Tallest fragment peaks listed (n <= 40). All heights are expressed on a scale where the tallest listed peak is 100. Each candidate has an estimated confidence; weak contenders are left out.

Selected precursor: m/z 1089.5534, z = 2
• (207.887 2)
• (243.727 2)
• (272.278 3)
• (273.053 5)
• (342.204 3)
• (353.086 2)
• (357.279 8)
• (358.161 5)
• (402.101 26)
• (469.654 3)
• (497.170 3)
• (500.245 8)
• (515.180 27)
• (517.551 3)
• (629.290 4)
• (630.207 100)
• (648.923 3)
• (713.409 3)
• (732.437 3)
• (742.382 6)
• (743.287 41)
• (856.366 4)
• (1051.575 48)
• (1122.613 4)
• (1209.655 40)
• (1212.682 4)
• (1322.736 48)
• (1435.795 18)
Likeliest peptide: C(pyrocam)EELDLIISAPVLLEEHSK
Chance of being right: 0.75
Not ruled out: nothing close
Peak labels: {"b2": 273.05, "int(LDL)": 342.20, "int(ELD)": 358.16, "b3": 402.10, "b4-H2O": 497.17, "y4": 500.25, "b4": 515.18, "y5": 629.29, "b5": 630.21, "y6": 742.38, "b6": 743.29, "b7": 856.37, "y9": 1051.58, "y10": 1122.61, "y11": 1209.66, "y12": 1322.74, "y13": 1435.80}

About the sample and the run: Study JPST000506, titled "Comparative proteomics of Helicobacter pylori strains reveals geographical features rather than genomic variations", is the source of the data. Recorded for this sample: organism: Helicobacter pylori. Protein digestion was performed with trypsin.